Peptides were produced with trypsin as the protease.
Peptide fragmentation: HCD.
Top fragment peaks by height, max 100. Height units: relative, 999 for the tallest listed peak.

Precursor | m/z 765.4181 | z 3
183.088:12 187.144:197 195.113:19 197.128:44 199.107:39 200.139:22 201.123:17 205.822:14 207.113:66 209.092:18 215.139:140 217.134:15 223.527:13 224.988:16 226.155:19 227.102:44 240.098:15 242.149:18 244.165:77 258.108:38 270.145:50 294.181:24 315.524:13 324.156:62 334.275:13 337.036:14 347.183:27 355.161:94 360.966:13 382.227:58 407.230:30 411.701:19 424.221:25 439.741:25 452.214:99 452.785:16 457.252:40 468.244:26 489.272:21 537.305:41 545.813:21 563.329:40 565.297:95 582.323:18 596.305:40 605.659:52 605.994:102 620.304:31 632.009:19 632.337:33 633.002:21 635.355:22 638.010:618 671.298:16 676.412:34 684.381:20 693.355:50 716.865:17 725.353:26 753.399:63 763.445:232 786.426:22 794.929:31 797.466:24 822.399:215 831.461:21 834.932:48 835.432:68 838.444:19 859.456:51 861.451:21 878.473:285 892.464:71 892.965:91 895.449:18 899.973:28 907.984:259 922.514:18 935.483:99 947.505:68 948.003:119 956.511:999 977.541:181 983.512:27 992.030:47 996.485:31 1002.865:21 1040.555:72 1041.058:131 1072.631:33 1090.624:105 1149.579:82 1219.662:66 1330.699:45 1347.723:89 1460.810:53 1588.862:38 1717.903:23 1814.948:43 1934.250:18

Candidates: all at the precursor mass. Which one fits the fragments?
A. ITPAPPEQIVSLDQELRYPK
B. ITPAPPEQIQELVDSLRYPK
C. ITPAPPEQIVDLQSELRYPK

The answer is ITPAPPEQIQELVDSLRYPK, option B. b and y ions matched to peaks: 17 for A, 25 for B and 17 for C.

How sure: 99%
Annotated peaks: 956.511 = y16^2, 878.473 = y7, 907.984 = y15^2, 763.445 = y6, 187.144 = a2, 977.541 = y8, 215.139 = b2, 1041.058 = y18^2 M+1, 948.003 = y16-17^2, 1090.624 = y9, 452.214 = PPEQ internal, 565.297 = PPEQI internal, 355.161 = PEQ internal, 1347.723 = y11, 244.165 = y2, 1040.555 = y18^2, 1219.662 = y10, 324.156 = PPE internal, 382.227 = y6^2, 1460.810 = y12, 859.456 = y14^2, 270.145 = TPA internal, 693.355 = PPEQIQ internal, 992.030 = y17^2, 1330.699 = y11-17, 197.128 = b2-18, 227.102 = PE internal, 1814.948 = y15, 537.305 = y9-17^2, 563.329 = y4, 596.305 = PEQIQ internal, 199.107 = TP internal, 258.108 = EQ internal, 1588.862 = y13, 676.412 = y5, 620.304 = PAPPEQ internal, 794.929 = y13^2, 407.230 = y3, 983.512 = y17-17^2, 468.244 = PEQI internal, 439.741 = y7^2, 294.181 = b3-18, 1717.903 = y14, 786.426 = y13-17^2, 545.813 = y9^2, 489.272 = y8^2, 861.451 = y7-17, 226.155 = y2-18, 195.113 = PP internal, 242.149 = QI internal, 209.092 = PE-18 internal, 201.123 = SL internal, 240.098 = EQ-18 internal
Likely interfering peptide: WRPPVSGTDIM(+15.99)ELLNLPQGR [z=3] - 457.252 = y4, 684.381 = y6, 797.466 = y7, 996.485 = b9